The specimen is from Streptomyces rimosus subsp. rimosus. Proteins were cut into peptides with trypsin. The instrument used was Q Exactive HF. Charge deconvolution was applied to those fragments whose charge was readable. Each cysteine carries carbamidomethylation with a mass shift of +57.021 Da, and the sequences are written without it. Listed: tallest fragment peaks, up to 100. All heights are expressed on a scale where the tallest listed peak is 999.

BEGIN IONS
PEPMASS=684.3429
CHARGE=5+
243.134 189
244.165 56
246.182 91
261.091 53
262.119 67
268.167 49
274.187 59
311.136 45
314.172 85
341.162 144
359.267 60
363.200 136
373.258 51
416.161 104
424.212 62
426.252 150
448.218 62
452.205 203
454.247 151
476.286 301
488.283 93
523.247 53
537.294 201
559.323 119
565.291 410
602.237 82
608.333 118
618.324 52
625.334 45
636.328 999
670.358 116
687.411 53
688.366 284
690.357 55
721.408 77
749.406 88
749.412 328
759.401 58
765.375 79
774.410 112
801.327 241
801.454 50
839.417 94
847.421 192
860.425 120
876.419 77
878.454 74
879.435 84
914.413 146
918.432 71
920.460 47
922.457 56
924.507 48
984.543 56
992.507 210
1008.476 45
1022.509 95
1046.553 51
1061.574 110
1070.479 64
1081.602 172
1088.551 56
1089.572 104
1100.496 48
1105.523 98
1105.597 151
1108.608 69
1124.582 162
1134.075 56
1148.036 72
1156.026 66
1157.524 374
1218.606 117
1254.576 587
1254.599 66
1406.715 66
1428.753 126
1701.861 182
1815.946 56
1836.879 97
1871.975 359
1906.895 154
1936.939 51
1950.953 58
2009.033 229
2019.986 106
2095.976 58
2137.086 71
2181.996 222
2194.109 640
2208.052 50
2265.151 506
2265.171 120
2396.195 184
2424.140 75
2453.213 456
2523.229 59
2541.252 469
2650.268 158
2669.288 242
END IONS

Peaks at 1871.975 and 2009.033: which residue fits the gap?
They sit 137.058 apart, and that matches histidine (H) (residue mass 137.059).

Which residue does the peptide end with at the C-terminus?
Lysine, symbol K.

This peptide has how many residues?
Peptide length = 32 residues.

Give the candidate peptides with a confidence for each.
{"HAGWIALESGMAGGAHGICLPERPFDVNDLVK": "confident"}

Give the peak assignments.
  243.134 internal LE
  246.182 y2
  314.172 internal ALE
  359.267 y3
  424.212 a4
  452.205 b4
  537.294 a5
  565.291 b5
  608.333 a6
  636.328 b6
  687.411 y6
  749.412 b7
  847.421 y24^3
  878.454 b8
  1022.509 b10
  1046.553 y9
  1088.551 y20-18^2
  1218.606 y23-17^2
  1428.753 y12
  1701.861 y14
  1871.975 y16
  2009.033 y17
  2137.086 y19
  2194.109 y20
  2265.151 y21
  2396.195 y22
  2453.213 y23
  2523.229 y24-17
  2669.288 y25

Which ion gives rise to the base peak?
Identity of m/z 636.328: b6 - the first 6 residues (HAGWIA), charge 1+.

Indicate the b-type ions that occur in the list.
b4, b5, b6, b7, b8 and b10.

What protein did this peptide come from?
ATP-dependent 6-phosphofructokinase (pfp, A0ABY3YYY4), residues 172 to 203.

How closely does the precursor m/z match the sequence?
m/z (calc) = 684.3424; error = +0.7 ppm.